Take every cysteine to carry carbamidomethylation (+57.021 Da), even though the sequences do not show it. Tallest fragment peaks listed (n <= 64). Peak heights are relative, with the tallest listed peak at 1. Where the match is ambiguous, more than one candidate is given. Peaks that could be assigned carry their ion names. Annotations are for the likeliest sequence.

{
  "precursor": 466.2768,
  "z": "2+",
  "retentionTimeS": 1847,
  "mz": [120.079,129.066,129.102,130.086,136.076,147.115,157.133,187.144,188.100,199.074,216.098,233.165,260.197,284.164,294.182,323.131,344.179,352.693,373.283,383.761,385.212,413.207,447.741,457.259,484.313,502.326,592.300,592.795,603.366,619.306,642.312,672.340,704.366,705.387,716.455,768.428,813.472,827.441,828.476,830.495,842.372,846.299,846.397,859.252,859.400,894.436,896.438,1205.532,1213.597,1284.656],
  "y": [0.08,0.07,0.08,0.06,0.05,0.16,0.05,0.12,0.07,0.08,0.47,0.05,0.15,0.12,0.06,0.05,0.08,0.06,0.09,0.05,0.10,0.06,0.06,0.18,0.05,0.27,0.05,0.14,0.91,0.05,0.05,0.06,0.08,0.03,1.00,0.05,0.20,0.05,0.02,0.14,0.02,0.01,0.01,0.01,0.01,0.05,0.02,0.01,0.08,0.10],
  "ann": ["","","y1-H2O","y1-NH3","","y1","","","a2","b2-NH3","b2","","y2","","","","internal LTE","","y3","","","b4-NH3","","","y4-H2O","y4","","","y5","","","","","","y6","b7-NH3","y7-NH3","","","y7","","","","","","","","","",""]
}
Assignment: TNLTELIK
Match probability: 99%
Modified residues: none | Bonds covered: 7 of 7 | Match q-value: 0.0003 | Protein match: Glutathione reductase (E5676_scaffold434G002600, A0A5A7U178) | Residues: 262-269 | Organism: Cucumis melo | Precursor neutral mass: 930.539 Da

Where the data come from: The origin of the sample is Cucumis melo var. momordica. Sample conditions: material: phloem sap extracellular vesicles. Digested with trypsin. The experiment used TripleTOF 5600 as its mass spectrometer.